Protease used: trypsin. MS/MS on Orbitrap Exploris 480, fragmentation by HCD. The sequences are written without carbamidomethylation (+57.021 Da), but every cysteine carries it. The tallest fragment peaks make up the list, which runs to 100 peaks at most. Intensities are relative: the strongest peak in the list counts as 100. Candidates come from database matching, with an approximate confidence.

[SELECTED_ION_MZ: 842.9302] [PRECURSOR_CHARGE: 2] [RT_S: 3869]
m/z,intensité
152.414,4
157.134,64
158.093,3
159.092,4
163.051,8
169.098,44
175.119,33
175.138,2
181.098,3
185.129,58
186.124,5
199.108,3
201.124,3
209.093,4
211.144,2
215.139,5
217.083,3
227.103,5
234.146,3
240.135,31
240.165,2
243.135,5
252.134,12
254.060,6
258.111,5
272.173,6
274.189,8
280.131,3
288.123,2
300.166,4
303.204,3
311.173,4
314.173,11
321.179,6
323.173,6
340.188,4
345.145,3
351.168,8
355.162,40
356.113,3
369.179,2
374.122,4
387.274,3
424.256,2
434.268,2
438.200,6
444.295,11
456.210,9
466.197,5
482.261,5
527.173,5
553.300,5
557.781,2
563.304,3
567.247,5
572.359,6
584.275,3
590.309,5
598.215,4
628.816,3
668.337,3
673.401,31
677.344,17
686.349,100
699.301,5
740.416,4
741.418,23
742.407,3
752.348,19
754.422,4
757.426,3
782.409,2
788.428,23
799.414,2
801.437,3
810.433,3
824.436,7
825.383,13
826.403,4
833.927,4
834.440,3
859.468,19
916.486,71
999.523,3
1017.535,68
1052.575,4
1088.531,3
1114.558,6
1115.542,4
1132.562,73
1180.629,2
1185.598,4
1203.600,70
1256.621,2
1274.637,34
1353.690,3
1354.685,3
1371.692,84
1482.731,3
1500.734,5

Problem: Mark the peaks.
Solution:
157.134 → a2
158.093 → y1-NH3
169.098 → internal PA
175.119 → y1
185.129 → b2
199.108 → internal EP-CO
209.093 → internal EP-H2O
215.139 → internal LE-CO
217.083 → internal DT
227.103 → internal EP
240.135 → internal PAA
243.135 → internal LE
258.111 → internal AAD
274.189 → y2
288.123 → internal ADT
314.173 → b3
340.188 → internal LEP
355.162 → internal PAAD
369.179 → internal EPAA
387.274 → y3
444.295 → y4
456.210 → internal PAADT
482.261 → b5
553.300 → b6
557.781 → y11-H2O²⁺
572.359 → y5
628.816 → y13-H2O²⁺
673.401 → y6
677.344 → y14-H2O²⁺
686.349 → y14²⁺
788.428 → y7
826.403 → b9
833.927 → precursor-H2O²⁺
859.468 → y8
916.486 → y9
999.523 → y10-H2O
1017.535 → y10
1114.558 → y11-H2O
1115.542 → y11-NH3
1132.562 → y11
1185.598 → y12-H2O
1203.600 → y12
1256.621 → y13-H2O
1274.637 → y13
1353.690 → y14-H2O
1354.685 → y14-H2O iso1
1371.692 → y14
1482.731 → y15-H2O
1500.734 → y15

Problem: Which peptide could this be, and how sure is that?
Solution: ALEPAADTGADTQGLVR, probability 0.99

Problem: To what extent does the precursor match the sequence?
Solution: The calculated m/z equals 842.9287; accordingly, the error equals +1.8 ppm.